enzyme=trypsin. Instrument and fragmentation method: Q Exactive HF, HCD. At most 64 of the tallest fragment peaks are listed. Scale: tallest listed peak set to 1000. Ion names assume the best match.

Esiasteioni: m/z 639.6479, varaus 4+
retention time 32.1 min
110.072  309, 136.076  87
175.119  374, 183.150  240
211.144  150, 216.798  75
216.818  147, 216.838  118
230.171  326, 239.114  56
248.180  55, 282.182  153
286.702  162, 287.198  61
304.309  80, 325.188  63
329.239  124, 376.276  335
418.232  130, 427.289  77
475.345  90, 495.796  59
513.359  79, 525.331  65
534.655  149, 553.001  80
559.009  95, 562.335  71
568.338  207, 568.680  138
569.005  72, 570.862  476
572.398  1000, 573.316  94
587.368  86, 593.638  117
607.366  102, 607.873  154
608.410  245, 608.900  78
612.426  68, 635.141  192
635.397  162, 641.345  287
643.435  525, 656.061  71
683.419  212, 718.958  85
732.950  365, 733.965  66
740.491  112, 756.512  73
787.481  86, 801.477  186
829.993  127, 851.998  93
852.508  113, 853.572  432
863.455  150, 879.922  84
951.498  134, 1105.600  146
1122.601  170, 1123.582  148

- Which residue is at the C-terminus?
  K (lysine).

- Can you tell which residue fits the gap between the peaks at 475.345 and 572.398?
  With a residue mass of 97.053, proline (P) matches the gap of 97.053.

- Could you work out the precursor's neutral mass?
  2554.562 Da, found by subtracting 1.00728 from the m/z and multiplying the difference by 4.

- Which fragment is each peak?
  376.276 is y1 +K(tmt) | 475.345 is y2 +V | 572.398 is y3 +P | 286.702 is y3²⁺ | 643.435 is y4 +A | 756.512 is y5 +I | 853.572 is y6 +P | 427.289 is y6²⁺ | 573.316 is b3 +(tmt)-SQQ | 570.862 is b6²⁺ +PLK(tmt) | 683.419 is b8²⁺ +PQ | 732.950 is b9²⁺ +V | 801.477 is b10²⁺ +H | 534.655 is b10³⁺ | 851.998 is b11²⁺ +T | 568.338 is b11³⁺ | 587.368 is y9-NH3²⁺ | 635.141 is precursor-H2O⁴⁺ | 635.397 is precursor-NH3⁴⁺ | 183.150 is internal PL-CO | 211.144 is internal PL | 239.114 is internal HT | 282.182 is internal PIA | 325.188 is internal PQV | 110.072 is immonium H | 230.171 is tag ion

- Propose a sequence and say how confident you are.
  (tmt)-SQQPLK(tmt)PQVHTPIAPVK(tmt) [99%]